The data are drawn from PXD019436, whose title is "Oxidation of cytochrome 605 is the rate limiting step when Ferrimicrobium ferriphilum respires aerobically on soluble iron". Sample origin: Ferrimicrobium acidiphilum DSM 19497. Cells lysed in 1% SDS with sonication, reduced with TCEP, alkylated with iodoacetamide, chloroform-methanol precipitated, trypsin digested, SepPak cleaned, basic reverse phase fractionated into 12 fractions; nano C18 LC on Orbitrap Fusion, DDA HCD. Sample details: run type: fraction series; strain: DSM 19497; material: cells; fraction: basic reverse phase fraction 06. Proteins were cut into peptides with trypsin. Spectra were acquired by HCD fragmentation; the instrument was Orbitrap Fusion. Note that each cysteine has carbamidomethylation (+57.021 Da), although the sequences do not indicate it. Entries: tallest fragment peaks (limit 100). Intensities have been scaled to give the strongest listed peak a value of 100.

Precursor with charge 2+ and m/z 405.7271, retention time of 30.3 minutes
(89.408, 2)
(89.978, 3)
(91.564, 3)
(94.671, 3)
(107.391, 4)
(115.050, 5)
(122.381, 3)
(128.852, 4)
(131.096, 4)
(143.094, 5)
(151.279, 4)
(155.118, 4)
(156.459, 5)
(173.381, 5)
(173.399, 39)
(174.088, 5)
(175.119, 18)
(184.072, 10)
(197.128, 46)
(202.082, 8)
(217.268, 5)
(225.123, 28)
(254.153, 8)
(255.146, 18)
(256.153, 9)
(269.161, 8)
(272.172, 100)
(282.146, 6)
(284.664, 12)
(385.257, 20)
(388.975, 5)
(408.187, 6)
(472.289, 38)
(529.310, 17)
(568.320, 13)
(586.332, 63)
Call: [-17.0265]-QLGGSLPR
Confidence: 0.99
Formula: C35H59N11O11
Calculated monoisotopic mass: 809.4396 Da
Matched intensity: 80%
Cleavages seen: 6 of 7
From protein: Pyruvate dehydrogenase E1 component (aceE, A0A0D8FY29)
Species: Ferrimicrobium acidiphilum
Fragment ions: 115.05 [int(GG)] | 175.12 [y1] | 184.07 [int(GGS-H2O)] | 197.13 [a2] | 202.08 [int(GGS)] | 225.12 [b2] | 254.15 [a3] | 255.15 [y2-NH3] | 256.15 [y5-H2O 2+] | 272.17 [y2] | 282.15 [b3] | 284.66 [y6-H2O 2+] | 385.26 [y3] | 408.19 [b5-H2O] | 472.29 [y4] | 529.31 [y5] | 568.32 [y6-H2O] | 586.33 [y6]